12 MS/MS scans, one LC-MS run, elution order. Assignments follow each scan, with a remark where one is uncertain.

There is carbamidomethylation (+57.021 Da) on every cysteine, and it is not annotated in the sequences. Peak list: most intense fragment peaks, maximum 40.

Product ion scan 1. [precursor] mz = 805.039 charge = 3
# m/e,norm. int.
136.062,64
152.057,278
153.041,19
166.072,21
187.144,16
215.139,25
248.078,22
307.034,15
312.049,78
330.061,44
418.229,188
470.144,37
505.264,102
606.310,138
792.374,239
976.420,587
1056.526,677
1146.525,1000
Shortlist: {"ITVEKDPDSALGIS[Phospho]DGETSPSSK": "90%"}
Calculated mass: 2412.0945 Da; Backbone bonds with an ion: 6 of 22
Identified fragments: 187.144: a2, 215.139: b2, 418.229: y4, 505.264: y5, 606.310: y6, 792.374: y8, 976.420: y10-H3PO4, 1056.526: b10, 1146.525: y12-H3PO4

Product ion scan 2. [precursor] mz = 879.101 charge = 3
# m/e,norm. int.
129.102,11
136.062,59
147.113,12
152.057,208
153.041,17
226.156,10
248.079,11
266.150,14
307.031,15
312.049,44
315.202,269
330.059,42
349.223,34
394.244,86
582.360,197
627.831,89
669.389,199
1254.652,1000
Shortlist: {"KPPAPPS[Phospho]PVQSQSPSTNWSPAVPAK": "60%", "KPPAPPSPVQSQS[Phospho]PSTNWSPAVPAK": "15%", "KPPAPPSPVQS[Phospho]QSPSTNWSPAVPAK": "15%"}
Identified fragments (best match): 129.102: y1-H2O, 147.113: y1, 226.156: b2, 266.150: PPA internal, 315.202: y3, 394.244: b4, 582.360: y6, 627.831: y12²⁺, 669.389: y7, 1254.652: y12

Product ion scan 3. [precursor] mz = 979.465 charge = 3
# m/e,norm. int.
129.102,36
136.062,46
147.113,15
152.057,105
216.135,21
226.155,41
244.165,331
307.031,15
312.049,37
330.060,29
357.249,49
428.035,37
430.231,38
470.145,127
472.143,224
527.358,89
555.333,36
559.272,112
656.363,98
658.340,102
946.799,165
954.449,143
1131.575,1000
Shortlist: {"VSKDEVQNEGTAAESDS[Phospho]PLKEDGLLPK": "55%", "VSKDEVQNEGTAAES[Phospho]DSPLKEDGLLPK": "25%", "VSKDEVQNEGT[Phospho]AAESDSPLKEDGLLPK": "10%"}
Identified fragments (best match): 129.102: y1-H2O, 147.113: y1, 226.155: y2-H2O, 244.165: y2, 357.249: y3, 430.231: b4, 527.358: y5, 555.333: y10²⁺, 559.272: b5, 658.340: b6, 946.799: prec-H3PO4³⁺, 954.449: y18²⁺

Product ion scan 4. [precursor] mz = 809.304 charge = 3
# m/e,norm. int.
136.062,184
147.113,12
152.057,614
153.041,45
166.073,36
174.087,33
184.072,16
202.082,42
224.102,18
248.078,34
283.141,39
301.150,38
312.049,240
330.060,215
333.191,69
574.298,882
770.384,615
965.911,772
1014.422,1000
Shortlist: {"NSVCLERDS[Phospho]S[Phospho]DEDNAPGSWK": "85%"}
Calculated mass: 2424.8931 Da; Backbone bonds with an ion: 5 of 19
Identified fragments: 147.113: y1, 174.087: a2, 184.072: b2-H2O, 202.082: b2, 283.141: b3-H2O, 301.150: b3, 333.191: y2, 574.298: y5

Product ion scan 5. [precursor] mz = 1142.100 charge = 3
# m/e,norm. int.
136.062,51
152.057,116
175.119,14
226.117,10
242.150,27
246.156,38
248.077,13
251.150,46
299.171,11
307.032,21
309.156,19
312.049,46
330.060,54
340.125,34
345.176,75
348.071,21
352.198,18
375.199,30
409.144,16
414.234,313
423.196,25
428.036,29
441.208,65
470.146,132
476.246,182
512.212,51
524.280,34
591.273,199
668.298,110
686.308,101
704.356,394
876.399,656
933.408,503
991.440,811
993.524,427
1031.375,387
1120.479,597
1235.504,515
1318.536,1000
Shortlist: {"LQGGGGSEPS[Phospho]LEEGNGDSEQT[Phospho]DEDGDLDTEAR": "40%", "LQGGGGSEPSLEEGNGDS[Phospho]EQT[Phospho]DEDGDLDTEAR": "30%", "LQGGGGSEPS[Phospho]LEEGNGDS[Phospho]EQTDEDGDLDTEAR": "15%"}
Identified fragments (best match): 175.119: y1, 242.150: b2, 246.156: y2, 299.171: b3, 375.199: y3, 476.246: y4, 591.273: y5, 668.298: b8-H2O, 686.308: b8, 704.356: y6, 876.399: y8, 991.440: y9, 1120.479: y10, 1235.504: y11, 1318.536: y12-H3PO4

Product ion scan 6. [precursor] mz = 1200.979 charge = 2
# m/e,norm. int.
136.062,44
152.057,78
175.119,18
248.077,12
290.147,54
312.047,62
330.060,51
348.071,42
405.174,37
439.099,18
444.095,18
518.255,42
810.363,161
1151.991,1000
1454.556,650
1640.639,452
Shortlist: {"KNTFTAWSEEDS[Phospho]DYEIDDR": "65%", "KNTFTAWS[Phospho]EEDSDYEIDDR": "20%"}
Identified fragments (best match): 175.119: y1, 290.147: y2, 405.174: y3, 518.255: y4, 810.363: y6, 1151.991: prec-H3PO4²⁺, 1454.556: y12-H3PO4, 1640.639: y13-H3PO4

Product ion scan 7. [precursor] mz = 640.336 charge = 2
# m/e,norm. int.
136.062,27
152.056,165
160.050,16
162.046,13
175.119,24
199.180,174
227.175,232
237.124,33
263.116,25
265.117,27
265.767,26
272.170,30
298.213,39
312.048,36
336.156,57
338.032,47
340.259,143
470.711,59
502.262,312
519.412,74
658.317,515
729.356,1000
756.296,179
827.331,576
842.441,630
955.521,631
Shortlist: {"LLLLASS[Phospho]PTER": "90%", "LLLLAS[Phospho]SPTER": "10%"}
Calculated mass: 1278.6585 Da; Backbone bonds with an ion: 6 of 10
Identified fragments (best match): 175.119: y1, 199.180: a2, 227.175: b2, 298.213: LLA internal, 340.259: b3, 470.711: y8²⁺, 502.262: y4, 658.317: y6-H3PO4, 729.356: y7-H3PO4, 756.296: y6, 827.331: y7, 842.441: y8-H3PO4, 955.521: y9-H3PO4

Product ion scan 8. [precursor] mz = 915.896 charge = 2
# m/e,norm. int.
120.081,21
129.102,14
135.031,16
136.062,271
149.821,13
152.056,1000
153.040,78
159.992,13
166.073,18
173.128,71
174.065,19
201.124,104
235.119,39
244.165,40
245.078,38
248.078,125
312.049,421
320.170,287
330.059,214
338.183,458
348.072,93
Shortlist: {"SLHPWYGIT[Phospho]PTSS[Phospho]PK": "20%", "SLHPWYGIT[Phospho]PTS[Phospho]SPK": "10%", "SLHPWYGITPTS[Phospho]S[Phospho]PK": "5%", "SLHPWY[Phospho]GITPTSS[Phospho]PK": "5%"}
Identified fragments (best match): 129.102: y1-H2O, 173.128: a2, 201.124: b2, 244.165: y2, 320.170: b3-H2O, 338.183: b3

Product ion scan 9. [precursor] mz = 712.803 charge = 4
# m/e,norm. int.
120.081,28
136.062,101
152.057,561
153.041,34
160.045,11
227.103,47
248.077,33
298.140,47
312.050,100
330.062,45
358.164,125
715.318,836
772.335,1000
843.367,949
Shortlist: {"RFSFCFS[Phospho]PEPEAEAQAAAGPGPCER": "45%", "RFS[Phospho]FCFSPEPEAEAQAAAGPGPCER": "15%"}
Identified fragments (best match): 120.081: Imm-F, 227.103: PE internal, 298.140: PEA internal, 358.164: y6²⁺, 715.318: y6, 772.335: y7, 843.367: y8

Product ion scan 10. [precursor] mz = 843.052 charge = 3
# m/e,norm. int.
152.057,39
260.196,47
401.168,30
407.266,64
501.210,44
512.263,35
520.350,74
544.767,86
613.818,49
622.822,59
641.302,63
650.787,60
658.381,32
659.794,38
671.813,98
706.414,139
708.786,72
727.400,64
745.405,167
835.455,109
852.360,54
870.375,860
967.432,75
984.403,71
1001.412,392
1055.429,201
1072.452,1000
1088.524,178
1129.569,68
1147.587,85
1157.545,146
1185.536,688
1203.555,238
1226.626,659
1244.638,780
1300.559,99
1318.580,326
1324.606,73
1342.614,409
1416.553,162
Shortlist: {"HNLFEDNMALPSESVSS[Phospho]LTDLK": "50%", "HNLFEDNMALPSESVS[Phospho]SLTDLK": "20%", "HNLFEDNMALPSESVSSLT[Phospho]DLK": "20%"}
Identified fragments (best match): 260.196: y2, 401.168: PSES internal, 501.210: b8²⁺, 512.263: b4, 622.822: y12-H3PO4²⁺, 641.302: b5, 658.381: y6-H3PO4, 671.813: y12²⁺, 745.405: y7-H3PO4, 852.360: b7-H2O, 870.375: b7, 984.403: b8-NH3, 1001.412: b8, 1055.429: b9-NH3, 1072.452: b9, 1147.587: y11-H3PO4, 1157.545: a10, 1185.536: b10, 1244.638: y12-H3PO4, 1324.606: y12-H2O, 1342.614: y12

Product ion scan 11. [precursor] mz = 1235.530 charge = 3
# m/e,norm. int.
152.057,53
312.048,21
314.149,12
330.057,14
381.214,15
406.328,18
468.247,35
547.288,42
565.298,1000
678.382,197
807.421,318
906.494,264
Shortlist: {"VEKDYNDLFDGDDTSS[Phospho]AGDFLNDNAVEIPSFSK": "25%", "VEKDYNDLFDGDDTS[Phospho]SAGDFLNDNAVEIPSFSK": "25%", "VEKDYNDLFDGDDT[Phospho]SSAGDFLNDNAVEIPSFSK": "10%"}
Identified fragments (best match): 381.214: y3, 468.247: y4, 547.288: y5-H2O, 565.298: y5, 678.382: y6, 807.421: y7, 906.494: y8

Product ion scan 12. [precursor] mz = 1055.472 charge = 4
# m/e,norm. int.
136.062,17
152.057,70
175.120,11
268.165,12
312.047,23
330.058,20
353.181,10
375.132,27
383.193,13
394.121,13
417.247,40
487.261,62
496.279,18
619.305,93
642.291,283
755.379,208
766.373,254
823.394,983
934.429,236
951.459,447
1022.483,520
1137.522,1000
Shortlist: {"MQDPAVLAQGQDSECEGLFHSSSIS[Phospho]TLLDAQGFSDLER": "15%", "MQDPAVLAQGQDS[Phospho]ECEGLFHSSSISTLLDAQGFSDLER": "15%", "MQDPAVLAQGQDSECEGLFHSSS[Phospho]ISTLLDAQGFSDLER": "15%", "MQDPAVLAQGQDSECEGLFHS[Phospho]SSISTLLDAQGFSDLER": "15%"}
Identified fragments (best match): 175.120: y1, 268.165: PAV internal, 375.132: b3, 383.193: DPAV internal, 417.247: y3, 619.305: y5, 642.291: b6, 755.379: b7, 766.373: y6, 823.394: y7, 934.429: y8-NH3, 951.459: y8, 1022.483: y9, 1137.522: y10

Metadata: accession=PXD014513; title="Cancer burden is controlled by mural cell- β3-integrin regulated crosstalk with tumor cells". Sample: Mus musculus. Recorded for this sample: extract: TiO2 phosphopeptide enrichment. Enzyme: trypsin. Acquisition instrument: Q Exactive Plus.